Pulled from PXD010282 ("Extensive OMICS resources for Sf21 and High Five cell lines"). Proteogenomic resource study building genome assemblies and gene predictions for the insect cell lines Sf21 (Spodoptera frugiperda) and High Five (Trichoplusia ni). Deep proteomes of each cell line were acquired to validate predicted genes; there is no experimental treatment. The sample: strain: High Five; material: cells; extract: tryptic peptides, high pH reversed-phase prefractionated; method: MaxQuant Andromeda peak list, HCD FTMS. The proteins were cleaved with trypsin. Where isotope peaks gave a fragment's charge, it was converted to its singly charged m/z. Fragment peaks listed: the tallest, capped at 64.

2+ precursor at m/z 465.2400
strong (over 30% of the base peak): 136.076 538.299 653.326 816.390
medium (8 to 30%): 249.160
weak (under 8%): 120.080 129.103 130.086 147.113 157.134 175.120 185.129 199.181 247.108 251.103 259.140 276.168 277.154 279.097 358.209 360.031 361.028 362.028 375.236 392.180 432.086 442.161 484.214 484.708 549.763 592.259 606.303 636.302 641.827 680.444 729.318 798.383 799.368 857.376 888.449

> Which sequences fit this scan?
IYDYVTR
Estimated confidence: high, 99%
Close rivals: nothing close

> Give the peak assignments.
136.076	Imm-Y
175.120	y1
249.160	a2
251.103	internal YD-CO
276.168	y2
277.154	b2
279.097	internal YD
358.209	y3-NH3
375.236	y3
392.180	b3
442.161	internal YDY
538.299	y4
636.302	b5-H2O
653.326	y5
798.383	y6-H2O
799.368	y6-NH3
816.390	y6

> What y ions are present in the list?
y1, y2, y3, y4, y5 and y6.

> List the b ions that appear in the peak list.
b2 and b3.

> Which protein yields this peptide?
DNA topoisomerase (LOC118271172, A0A9R0D763, Spodoptera frugiperda), residues 407 to 413; it is shared, with other genes numbering 2.